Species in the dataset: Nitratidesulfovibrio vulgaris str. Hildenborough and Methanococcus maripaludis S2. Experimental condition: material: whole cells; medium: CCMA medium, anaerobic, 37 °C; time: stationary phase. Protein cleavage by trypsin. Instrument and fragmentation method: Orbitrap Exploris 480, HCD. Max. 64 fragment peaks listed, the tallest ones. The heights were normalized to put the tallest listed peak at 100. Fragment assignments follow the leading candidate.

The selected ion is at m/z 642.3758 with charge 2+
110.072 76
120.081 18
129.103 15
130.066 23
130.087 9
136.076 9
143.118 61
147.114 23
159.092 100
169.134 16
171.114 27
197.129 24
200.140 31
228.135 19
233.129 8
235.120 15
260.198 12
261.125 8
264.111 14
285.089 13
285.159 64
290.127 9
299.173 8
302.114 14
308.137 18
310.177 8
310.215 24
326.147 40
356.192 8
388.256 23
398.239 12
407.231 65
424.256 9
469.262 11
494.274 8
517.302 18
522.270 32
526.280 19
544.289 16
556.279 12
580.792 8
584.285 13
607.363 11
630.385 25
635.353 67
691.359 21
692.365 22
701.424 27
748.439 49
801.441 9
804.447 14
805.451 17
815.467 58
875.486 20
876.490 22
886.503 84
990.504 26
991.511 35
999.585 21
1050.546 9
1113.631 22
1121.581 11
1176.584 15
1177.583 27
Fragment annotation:
y1-H2O: 129.103
y1-NH3: 130.087
a2: 143.118
y1: 147.114
b2: 171.114
y2: 260.198
b3: 285.159
int. NLA: 299.173
y4: 388.256
b4: 398.239
y5: 517.302
y6: 630.385
y7: 701.424
y8: 815.467
y9: 886.503
y10: 999.585
y11: 1113.631
Proposed peptide: GINLANALEGALK
Confidence: very high
Modified residues: none | Molecular formula: C56H98N16O18 | Theoretical neutral mass: 1282.7245 Da | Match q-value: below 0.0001 | Protein: Glutamine--fructose-6-phosphate aminotransferase [isomerizing] (glmS, Q6LWM9) | Protein positions: 467-479 | Taxon: Methanococcus maripaludis | Order not shown by the fragments: G1-I2, G10-A11
Probable second peptide in the scan: STHPVLIWDALFHPYK, 3+, precursor 642.01. Ions: y2 310.177, b3 326.147, y3 407.231, b5 522.270, y4 544.289, b6 635.353, y5 691.359, b7 748.439, y6 804.447, y7 875.486, y8 990.504, y9 1176.584